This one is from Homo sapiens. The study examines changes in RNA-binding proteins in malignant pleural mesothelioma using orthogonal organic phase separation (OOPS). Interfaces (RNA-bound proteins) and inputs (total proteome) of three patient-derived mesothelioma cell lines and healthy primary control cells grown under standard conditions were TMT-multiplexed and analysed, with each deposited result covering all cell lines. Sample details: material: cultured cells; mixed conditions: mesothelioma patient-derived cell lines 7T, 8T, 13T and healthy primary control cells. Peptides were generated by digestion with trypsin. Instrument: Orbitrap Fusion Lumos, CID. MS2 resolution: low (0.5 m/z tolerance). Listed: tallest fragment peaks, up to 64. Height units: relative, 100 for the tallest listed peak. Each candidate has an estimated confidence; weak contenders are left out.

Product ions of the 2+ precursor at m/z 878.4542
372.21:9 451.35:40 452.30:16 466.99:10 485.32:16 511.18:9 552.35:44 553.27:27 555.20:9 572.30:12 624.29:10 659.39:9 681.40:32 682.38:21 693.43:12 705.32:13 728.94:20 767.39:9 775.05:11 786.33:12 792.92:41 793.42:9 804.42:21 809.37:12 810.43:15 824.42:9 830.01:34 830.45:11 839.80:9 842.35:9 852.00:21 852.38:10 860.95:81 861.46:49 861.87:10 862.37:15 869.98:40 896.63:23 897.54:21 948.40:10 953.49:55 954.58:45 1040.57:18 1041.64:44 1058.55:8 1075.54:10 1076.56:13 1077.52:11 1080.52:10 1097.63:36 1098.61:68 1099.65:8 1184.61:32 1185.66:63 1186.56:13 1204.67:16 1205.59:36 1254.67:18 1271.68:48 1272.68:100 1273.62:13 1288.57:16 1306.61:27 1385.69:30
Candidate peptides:
  TAQALSSGSGSQETK(+304.21) (prob. 0.99)
PTMs: a TMTpro tag on K15
Theoretical neutral mass: 1754.8971 Da
Precursor mass error: -1.9 ppm
Bonds covered: 11 of 14
Order not shown by the fragments: T1-A4
Peak assignments: 451.35 -> y1, 552.35 -> y2, 681.40 -> y3, 809.37 -> y4, 896.63 -> y5, 953.49 -> y6, 1040.57 -> y7, 1097.63 -> y8, 1184.61 -> y9, 1271.68 -> y10, 372.21 -> b4, 485.32 -> b5, 572.30 -> b6, 659.39 -> b7, 1075.54 -> b12, 1204.67 -> b13, 1080.52 -> y8-NH3, 1254.67 -> y10-NH3, 555.20 -> b6-NH3, 786.33 -> b9-NH3, 842.35 -> b10-H2O, 1058.55 -> b12-NH3, 1288.57 -> b14-NH3, 452.30 -> y1 isotope